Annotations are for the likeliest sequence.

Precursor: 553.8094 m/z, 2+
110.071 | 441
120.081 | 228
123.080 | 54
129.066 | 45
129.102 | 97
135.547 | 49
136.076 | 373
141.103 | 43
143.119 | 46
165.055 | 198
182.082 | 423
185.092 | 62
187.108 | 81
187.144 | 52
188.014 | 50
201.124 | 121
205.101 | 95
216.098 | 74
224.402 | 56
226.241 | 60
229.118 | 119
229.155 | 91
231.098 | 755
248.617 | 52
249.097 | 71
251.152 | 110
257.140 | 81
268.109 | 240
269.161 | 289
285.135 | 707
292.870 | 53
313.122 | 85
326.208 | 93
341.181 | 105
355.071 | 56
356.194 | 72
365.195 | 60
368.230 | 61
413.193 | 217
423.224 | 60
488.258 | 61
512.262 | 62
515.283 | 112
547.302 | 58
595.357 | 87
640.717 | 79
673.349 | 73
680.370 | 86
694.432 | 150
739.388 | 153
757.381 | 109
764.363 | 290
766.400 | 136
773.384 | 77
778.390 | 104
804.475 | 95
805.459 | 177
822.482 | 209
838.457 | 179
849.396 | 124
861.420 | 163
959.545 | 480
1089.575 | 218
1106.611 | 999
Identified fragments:
m/z 269.161: y2 +HL
m/z 368.230: y3 +V
m/z 595.357: y5 +QV
m/z 694.432: y6 +V
m/z 822.482: y7 +Q
m/z 959.545: y8 +H
m/z 285.135: b2 +FH
m/z 413.193: b3 +Q
m/z 512.262: b4 +V
m/z 739.388: b6 +QV
m/z 838.457: b7 +V
m/z 488.258: b8^2 +H
m/z 251.152: y2-18
m/z 805.459: y7-17
m/z 257.140: a2
m/z 1106.611: p
m/z 356.194: int(QVQ)
m/z 365.195: int(HQV)
m/z 110.071: H immonium
m/z 120.081: F immonium
Possible peptides:
1) FHQVQVVHL (99%)
Molecular formula: C52H79N15O12 | Theoretical neutral mass: 1105.6033 Da | Share of listed intensity explained: 47% | Bond coverage: 7 of 8 | Taxon: Homo sapiens | Neutral mass: 1105.604 Da

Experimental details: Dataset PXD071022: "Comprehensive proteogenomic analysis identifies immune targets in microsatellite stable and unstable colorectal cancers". Sample species: Homo sapiens. The sample: material: primary tumor tissue (colon); clinical group: colorectal adenocarcinoma; extract: HLA class I peptides (W6/32 immunoprecipitation). Proteolytic digestion was not part of the sample preparation. Data were collected on Orbitrap Ascend.